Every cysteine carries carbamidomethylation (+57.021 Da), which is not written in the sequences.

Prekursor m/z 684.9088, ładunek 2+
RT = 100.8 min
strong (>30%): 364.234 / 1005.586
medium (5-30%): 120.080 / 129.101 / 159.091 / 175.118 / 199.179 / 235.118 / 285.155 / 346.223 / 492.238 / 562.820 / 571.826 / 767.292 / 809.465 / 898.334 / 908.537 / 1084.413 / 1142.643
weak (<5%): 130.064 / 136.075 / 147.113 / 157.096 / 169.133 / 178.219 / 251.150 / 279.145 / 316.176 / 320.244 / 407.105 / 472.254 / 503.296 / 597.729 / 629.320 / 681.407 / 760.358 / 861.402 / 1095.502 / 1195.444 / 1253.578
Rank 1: LIHPVQFVFLR
Certainty: 99%
Theoretical neutral mass: 1367.8078 Da | Intensity explained: 61% | Cleavages seen: 6 of 10 | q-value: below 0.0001 | From protein: GDP-Man:Man(3)GlcNAc(2)-PP-Dol alpha-1,2-mannosyltransferase (ALG11, Q2TAA5) | Residues: 124-134 | Protein's organism: Homo sapiens | Residues whose order the peaks leave open: F7-L10
Peak annotations: 120.080 is imm(F), 175.118 is y1, 199.179 is a2, 235.118 is internal-HP, 251.150 is internal-IH, 346.223 is b3-18, 364.234 is b3, 472.254 is internal-PVQF, 503.296 is y8(2+), 571.826 is y9(2+), 681.407 is y5, 809.465 is y6, 908.537 is y7, 1005.586 is y8, 1142.643 is y9

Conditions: The sample under study is from Homo sapiens. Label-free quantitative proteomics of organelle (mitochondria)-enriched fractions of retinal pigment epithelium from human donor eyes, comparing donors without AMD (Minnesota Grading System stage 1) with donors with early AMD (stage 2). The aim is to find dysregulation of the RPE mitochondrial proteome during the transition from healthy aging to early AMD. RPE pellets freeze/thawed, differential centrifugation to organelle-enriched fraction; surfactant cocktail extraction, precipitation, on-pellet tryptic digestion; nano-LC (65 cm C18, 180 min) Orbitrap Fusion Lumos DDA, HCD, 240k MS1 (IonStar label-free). Sample details: material: retinal pigment epithelium, organelle-enriched fraction; clinical group: early AMD (Minnesota Grading System stage 2). Proteins were subjected to digestion with trypsin. Analysis was carried out on Orbitrap Fusion Lumos.